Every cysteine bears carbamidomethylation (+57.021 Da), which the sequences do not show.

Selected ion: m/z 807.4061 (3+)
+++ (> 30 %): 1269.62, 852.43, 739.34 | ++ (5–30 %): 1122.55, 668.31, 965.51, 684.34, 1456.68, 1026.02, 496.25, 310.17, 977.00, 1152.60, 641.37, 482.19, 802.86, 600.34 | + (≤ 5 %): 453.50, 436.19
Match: IPVPFSPPDGDFWLLAGDWYK, probability 0.90
Mods: none; Calculated monoisotopic mass: 2419.1889 Da; Matched intensity: 74%; Backbone bonds with an ion: 8 of 20; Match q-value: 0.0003; Observed mass: 2419.196 Da
Ions assigned:
- b12, 1269.62
- y7, 852.43
- y6, 739.34
- b11, 1122.55
- y5, 668.31
- y8, 965.51
- y3, 496.25
- b6, 641.37

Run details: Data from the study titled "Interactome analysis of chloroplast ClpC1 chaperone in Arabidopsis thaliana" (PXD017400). Organism(s): Arabidopsis thaliana. Recorded for this sample: material: rosette leaf, StrepTactin affinity eluate. Cleavage enzyme: trypsin. The mass spectrometer used for acquisition was Q Exactive.